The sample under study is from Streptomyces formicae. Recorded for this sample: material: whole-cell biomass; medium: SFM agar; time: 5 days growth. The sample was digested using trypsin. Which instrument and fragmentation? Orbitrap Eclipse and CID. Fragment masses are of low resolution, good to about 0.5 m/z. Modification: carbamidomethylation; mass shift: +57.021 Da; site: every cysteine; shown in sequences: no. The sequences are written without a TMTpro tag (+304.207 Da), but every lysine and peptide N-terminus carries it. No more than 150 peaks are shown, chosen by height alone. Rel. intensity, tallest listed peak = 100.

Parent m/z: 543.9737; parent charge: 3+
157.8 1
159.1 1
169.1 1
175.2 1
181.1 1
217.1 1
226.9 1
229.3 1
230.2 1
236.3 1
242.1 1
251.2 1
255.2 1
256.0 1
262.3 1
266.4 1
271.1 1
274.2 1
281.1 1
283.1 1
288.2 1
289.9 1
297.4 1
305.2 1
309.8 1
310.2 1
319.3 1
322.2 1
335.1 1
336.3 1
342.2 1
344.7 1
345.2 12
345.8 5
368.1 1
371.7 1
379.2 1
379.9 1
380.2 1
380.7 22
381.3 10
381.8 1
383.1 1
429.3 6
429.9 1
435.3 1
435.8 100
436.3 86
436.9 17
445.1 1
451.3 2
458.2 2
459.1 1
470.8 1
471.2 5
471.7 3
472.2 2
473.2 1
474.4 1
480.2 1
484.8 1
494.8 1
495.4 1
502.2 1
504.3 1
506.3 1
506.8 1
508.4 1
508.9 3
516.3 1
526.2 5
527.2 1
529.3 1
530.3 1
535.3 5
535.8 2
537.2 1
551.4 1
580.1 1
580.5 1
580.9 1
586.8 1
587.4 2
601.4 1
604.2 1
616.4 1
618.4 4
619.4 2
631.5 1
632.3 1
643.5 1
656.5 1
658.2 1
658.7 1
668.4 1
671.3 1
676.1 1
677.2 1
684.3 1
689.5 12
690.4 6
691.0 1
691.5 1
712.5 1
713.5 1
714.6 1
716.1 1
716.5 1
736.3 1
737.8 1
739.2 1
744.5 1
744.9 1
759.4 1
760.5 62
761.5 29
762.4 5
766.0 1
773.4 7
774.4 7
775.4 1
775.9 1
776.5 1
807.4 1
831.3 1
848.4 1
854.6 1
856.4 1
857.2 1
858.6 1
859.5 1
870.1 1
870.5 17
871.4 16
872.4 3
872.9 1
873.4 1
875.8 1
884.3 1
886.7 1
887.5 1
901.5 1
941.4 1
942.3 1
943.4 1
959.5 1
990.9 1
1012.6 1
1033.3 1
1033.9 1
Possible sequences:
  EIAAAPPFAPWR, confident, 99%
Modifications: only the fixed ones; Intensity explained: 55%; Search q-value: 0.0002; Neutral mass: 1628.899 Da; Order taken from the database: E1-A3, P7-R12
Ions assigned:
ion	m/z
y6	773.4
y7	870.5
y7++	435.8
y8++	471.2
b3	618.4
b4	689.5
b4++	345.2
b5	760.5
b5++	380.7
b6++	429.3
b3 13C	619.4
b4 13C	690.4
b5 13C	761.5